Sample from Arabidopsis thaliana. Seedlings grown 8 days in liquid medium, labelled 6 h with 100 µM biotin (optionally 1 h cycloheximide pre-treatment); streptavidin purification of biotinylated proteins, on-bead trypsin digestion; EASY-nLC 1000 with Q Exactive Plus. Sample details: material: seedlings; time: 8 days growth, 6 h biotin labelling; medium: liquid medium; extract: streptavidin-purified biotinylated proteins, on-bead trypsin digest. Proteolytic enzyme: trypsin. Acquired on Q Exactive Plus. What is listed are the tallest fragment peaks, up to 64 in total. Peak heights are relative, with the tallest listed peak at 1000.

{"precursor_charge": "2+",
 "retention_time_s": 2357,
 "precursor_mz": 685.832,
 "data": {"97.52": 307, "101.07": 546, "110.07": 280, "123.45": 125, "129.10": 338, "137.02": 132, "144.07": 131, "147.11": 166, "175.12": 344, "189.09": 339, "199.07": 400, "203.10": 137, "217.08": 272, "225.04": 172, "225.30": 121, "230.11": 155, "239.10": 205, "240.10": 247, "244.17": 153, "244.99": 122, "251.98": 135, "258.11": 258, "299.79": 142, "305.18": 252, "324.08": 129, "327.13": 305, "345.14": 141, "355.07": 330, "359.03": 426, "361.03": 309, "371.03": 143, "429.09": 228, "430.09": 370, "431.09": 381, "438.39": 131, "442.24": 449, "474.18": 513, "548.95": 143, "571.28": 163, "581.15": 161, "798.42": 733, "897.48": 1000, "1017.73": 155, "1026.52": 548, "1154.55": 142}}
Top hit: DTQEVNLEHGTK
Confidence in the match: very strong
Matched intensity: 57%; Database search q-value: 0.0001
Ion assignments: 101.07 (Imm-Q) | 110.07 (Imm-H) | 129.10 (y1-H2O) | 147.11 (y1) | 189.09 (a2) | 199.07 (b2-H2O) | 217.08 (b2) | 230.11 (TQ internal) | 240.10 (QE-H2O internal) | 258.11 (QE internal) | 305.18 (y3) | 327.13 (b3-H2O) | 345.14 (b3) | 442.24 (y4) | 474.18 (b4) | 571.28 (y5) | 798.42 (y7) | 897.48 (y8) | 1026.52 (y9)